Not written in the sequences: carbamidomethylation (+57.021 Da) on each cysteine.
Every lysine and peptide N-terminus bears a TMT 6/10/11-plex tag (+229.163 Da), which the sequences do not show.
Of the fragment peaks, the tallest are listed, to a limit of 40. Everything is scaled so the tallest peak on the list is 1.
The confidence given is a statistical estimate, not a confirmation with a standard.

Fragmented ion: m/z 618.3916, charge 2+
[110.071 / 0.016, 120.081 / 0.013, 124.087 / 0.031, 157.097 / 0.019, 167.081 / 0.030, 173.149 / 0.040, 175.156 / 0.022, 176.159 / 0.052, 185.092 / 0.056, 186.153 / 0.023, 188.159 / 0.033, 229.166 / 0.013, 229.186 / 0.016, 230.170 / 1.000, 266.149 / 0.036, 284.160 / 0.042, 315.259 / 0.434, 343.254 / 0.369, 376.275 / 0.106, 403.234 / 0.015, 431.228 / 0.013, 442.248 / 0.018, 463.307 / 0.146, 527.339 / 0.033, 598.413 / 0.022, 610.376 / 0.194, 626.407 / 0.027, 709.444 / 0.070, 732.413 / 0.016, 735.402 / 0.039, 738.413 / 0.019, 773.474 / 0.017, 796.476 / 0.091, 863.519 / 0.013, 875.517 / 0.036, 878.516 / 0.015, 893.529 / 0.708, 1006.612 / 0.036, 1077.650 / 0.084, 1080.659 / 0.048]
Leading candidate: IPSVFSK
Confidence: 0.99
Next best: none close
Precursor error: -0.4 ppm | Backbone bonds with an ion: 6 of 6 | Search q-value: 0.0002 | Organism: Drosophila melanogaster | Neutral mass: 1234.769 Da | Order not fixed by the main ion series: none
Peak assignments: whole tag at 230.17; y6 at 893.53; a1 at 315.26; b1 at 343.25; y3 at 610.38; y2 at 463.31; y1 at 376.28; y5 at 796.48; y4 at 709.44; internal PS at 185.09; internal PSV at 284.16; y6-H2O at 875.52; internal PSV-H2O at 266.15; b3 at 527.34; internal PS-H2O at 167.08; b4 at 626.41; a4 at 598.41; internal PS-CO at 157.10; b5 at 773.47; internal PSVF at 431.23; immonium F at 120.08

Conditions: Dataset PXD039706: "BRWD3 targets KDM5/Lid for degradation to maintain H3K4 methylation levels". The sample analysed here came from Drosophila melanogaster. Sample details: material: embryos; time: 18-24 h after egg laying; extract: anti-HA immunoprecipitation; mixed conditions: BRWD3-HA IP and Oregon-R control IP, 3 replicates each. Digestion: trypsin. Instrument: Orbitrap Fusion, HCD.